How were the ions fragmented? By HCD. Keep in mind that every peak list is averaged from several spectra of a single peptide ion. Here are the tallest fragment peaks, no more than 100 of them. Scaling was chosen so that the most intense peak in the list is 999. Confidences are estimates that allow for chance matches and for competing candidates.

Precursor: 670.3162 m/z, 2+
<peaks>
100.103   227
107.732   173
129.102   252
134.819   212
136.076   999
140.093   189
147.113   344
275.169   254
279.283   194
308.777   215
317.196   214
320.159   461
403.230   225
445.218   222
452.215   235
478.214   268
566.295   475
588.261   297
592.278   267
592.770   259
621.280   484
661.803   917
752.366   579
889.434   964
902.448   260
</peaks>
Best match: VGYMHWYQQK
Estimated confidence: very high
PTMs: none; Elemental formula: C63H86N16O15S; Cleavages seen: 8 of 9; Residues whose order the peaks leave open: V1-G2
Peak assignments: 129.102: a2, 136.076: imm(Y), 147.113: y1, 275.169: y2, 320.159: b3, 403.230: y3, 445.218: y6++, 478.214: internal-WYQ, 566.295: y4, 588.261: b5, 592.278: y8++, 592.770: y8++ isotope, 661.803: prec-NH3++, 752.366: y5, 889.434: y6